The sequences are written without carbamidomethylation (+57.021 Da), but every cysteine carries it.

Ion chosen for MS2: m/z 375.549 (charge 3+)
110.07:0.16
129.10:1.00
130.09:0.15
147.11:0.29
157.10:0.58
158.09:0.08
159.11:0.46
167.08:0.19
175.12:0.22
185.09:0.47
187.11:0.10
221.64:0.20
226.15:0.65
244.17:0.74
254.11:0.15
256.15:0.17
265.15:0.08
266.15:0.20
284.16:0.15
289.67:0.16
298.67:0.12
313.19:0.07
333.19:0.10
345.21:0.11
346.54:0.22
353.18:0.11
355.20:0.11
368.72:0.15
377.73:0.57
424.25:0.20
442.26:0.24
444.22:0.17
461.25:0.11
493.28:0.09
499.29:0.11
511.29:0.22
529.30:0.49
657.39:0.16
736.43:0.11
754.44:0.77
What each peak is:
129.10  y1-H2O
130.09  y1-NH3
147.11  y1
157.10  a2
159.11  internal SV-CO
167.08  b2-H2O
185.09  b2
187.11  internal SV
221.64  y4²⁺
226.15  y2-H2O
244.17  y2
254.11  b3-H2O
256.15  y5-H2O²⁺
265.15  y5²⁺
266.15  internal PSV-H2O
284.16  internal PSV
289.67  b6-H2O²⁺
298.67  b6²⁺
313.19  internal PKS
333.19  b7-H2O²⁺
345.21  y3
346.54  y10³⁺
353.18  b4-H2O
368.72  y7-H2O²⁺
377.73  y7²⁺
424.25  y4-H2O
442.26  y4
511.29  y5-H2O
529.30  y5
657.39  y6
736.43  y7-H2O
754.44  y7
First choice: SPSVPKSPTPK [confident]
Modifications: none
Calculated monoisotopic mass: 1123.6237 Da
Explained intensity: 90%
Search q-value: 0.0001
Species: Homo sapiens
Residues the ladder does not order: S3-V4

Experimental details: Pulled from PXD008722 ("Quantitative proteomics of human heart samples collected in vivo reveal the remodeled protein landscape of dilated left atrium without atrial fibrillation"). Organism(s): Homo sapiens. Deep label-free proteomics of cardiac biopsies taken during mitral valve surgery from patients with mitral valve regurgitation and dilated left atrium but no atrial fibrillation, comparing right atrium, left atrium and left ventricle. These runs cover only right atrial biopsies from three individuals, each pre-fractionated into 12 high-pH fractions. The proteins were cleaved with trypsin. Spectra were acquired by HCD fragmentation; the instrument was Q Exactive.